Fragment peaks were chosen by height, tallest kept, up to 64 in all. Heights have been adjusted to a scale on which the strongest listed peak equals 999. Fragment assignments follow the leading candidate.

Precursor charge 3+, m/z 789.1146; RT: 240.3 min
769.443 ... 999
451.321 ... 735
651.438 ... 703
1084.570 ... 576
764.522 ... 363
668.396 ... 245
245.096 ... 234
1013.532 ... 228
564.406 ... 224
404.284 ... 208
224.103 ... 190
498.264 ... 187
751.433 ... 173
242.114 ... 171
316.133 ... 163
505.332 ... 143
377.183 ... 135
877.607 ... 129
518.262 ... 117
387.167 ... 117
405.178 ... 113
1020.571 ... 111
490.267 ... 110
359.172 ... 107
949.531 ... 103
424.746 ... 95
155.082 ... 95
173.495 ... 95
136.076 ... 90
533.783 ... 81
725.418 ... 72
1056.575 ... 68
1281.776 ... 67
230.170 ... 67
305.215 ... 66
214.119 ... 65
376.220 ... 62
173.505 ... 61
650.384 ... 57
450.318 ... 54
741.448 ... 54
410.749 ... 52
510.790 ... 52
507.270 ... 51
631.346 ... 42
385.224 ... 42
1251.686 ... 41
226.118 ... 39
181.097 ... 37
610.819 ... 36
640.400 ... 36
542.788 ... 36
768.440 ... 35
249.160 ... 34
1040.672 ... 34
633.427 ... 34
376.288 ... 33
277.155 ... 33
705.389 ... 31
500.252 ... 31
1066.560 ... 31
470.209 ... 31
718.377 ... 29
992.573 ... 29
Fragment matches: 136.076 Y immonium | 155.082 PG internal | 224.103 PGS-H2O internal | 226.118 APG internal | 242.114 PGS internal | 245.096 PM(+15.99) internal | 249.160 YL-CO internal | 277.155 YL internal | 305.215 cleaved tag | 316.133 PM(+15.99)A internal | 376.288 a_1 | 404.284 b_1 | 405.178 PGSY internal | 451.321 y_1 | 470.209 PM(+15.99)APG internal | 505.332 b_2 | 518.262 PGSYL internal | 564.406 y_2 | 631.346 PGSYLI internal | 633.427 y_3-H2O | 640.400 a_3 | 650.384 b_3-H2O | 651.438 y_3 | 668.396 b_3 | 741.448 a_4 | 751.433 b_4-H2O | 764.522 y_4 | 769.443 b_4 | 877.607 y_5 | 949.531 b_6-CH4SO | 1013.532 b_6 | 1020.571 b_7-CH4SO | 1040.672 y_6 | 1056.575 a_7 | 1066.560 b_7-H2O | 1084.570 b_7 | 1281.776 y_9
Peptide call: (+304.21)-VTYTPM(+15.99)APGSYLISIK(+304.21)
Estimated probability: 0.99
Molecular formula: C97[13C]14H179N19[15N]4O30S; Monoisotopic mass: 2364.3260 Da; Matched intensity: 79%; Protein match: Filamin-A (Flna, Q8BTM8); Protein positions: 2485-2500; Organism: Mus musculus; Stretches of unproven order: P5-M6, P8-S10

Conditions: Sample from Mus musculus. Peptides were generated by digestion with trypsin. Spectra from Orbitrap Fusion, fragmentation method HCD.